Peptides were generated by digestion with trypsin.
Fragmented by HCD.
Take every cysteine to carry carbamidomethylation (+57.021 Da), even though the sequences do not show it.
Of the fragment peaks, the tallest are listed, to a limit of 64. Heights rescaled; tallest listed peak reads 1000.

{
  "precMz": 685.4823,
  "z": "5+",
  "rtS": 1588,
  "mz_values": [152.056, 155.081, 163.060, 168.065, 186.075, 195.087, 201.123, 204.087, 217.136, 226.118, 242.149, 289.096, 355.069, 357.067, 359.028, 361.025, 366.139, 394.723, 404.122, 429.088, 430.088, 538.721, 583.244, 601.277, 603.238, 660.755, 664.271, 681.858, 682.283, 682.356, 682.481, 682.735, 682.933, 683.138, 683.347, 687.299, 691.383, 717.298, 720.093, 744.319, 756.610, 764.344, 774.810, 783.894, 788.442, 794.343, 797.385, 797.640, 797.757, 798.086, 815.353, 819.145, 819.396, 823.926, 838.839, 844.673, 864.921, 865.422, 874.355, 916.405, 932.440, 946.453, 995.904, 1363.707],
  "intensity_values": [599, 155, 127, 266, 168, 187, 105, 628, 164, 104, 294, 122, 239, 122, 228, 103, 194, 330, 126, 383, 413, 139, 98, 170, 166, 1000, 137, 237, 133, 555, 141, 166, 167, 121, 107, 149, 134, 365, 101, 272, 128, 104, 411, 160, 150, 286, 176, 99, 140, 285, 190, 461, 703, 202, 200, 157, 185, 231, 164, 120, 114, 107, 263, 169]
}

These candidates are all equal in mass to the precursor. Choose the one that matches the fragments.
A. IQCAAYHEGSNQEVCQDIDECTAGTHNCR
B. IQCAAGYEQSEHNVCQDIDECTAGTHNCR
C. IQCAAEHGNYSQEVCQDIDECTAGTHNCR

Option: B; peptide: IQCAAGYEQSEHNVCQDIDECTAGTHNCR.

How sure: high, 99%
Peak assignments:
660.755 → y11^2
774.810 → y13^2
717.298 → y12^2
242.149 → b2
794.343 → b14^2
744.319 → y6
995.904 → b17^2
838.839 → y14^2
815.353 → y7
601.277 → b6
603.238 → y10^2
874.355 → b15^2
687.299 → y5
538.721 → y9^2
404.122 → CQD internal
916.405 → y8
764.344 → b7